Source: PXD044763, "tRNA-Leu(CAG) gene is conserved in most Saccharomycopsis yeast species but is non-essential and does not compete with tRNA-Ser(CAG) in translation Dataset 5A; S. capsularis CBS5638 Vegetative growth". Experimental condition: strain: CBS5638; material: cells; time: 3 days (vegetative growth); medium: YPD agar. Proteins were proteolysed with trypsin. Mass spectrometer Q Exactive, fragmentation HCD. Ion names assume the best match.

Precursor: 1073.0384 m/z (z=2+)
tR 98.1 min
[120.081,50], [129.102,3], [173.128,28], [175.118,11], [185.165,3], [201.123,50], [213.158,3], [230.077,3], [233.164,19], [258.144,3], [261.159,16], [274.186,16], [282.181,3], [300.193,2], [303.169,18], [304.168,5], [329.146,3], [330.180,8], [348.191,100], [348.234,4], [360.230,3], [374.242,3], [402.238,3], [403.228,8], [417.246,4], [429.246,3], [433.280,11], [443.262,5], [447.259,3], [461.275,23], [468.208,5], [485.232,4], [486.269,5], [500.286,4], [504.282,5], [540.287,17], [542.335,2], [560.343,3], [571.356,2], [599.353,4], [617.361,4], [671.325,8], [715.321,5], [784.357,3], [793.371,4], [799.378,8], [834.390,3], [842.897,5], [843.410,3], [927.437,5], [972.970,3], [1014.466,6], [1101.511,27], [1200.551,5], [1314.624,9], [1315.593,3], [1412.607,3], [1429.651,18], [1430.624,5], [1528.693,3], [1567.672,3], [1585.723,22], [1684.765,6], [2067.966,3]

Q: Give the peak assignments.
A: 175.118 -> y1 +R | 274.186 -> y2 +V | 403.228 -> y3 +E | 540.287 -> y4 +H | 671.325 -> y5 +M | 799.378 -> y6 +Q | 927.437 -> y7 +Q | 1014.466 -> y8 +S | 1101.511 -> y9 +S | 1314.624 -> y11 +NV | 1429.651 -> y12 +D | 715.321 -> y12(2+) | 1528.693 -> y13 +V | 1585.723 -> y14 +G | 793.371 -> y14(2+) | 842.897 -> y15(2+) +V | 972.970 -> y17(2+) +FI | 201.123 -> b2 +SI | 348.191 -> b3 +F | 461.275 -> b4 +I | 560.343 -> b5 +V | 617.361 -> b6 +G | 1412.607 -> y12-NH3 | 784.357 -> y14-H2O(2+) | 834.390 -> y15-NH3(2+) | 330.180 -> b3-H2O | 443.262 -> b4-H2O | 542.335 -> b5-H2O | 599.353 -> b6-H2O | 173.128 -> a2 | 433.280 -> a4 | 185.165 -> int(IV-CO) | 213.158 -> int(IV) | 230.077 -> int(DN) | 233.164 -> int(IF-CO) | 261.159 -> int(IF) | 329.146 -> int(VDN) | 374.242 -> int(IFI) | 417.246 -> int(FIVG) | 120.081 -> imm. F

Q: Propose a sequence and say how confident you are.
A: SIFIVGVDNVSSQQMHEVR [confident]

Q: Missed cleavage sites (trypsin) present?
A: Count: 0.

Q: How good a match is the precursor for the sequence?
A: That is an error of -2.9 ppm, since the calculated m/z is 1073.0415.

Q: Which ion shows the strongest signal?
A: Identity of m/z 348.191: b3 - the first 3 residues (SIF), charge 1+.

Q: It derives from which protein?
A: 60S acidic ribosomal protein P0 (DASC09_061210, A0AAV5QWH3, Saccharomycopsis crataegensis), residues 24 to 42.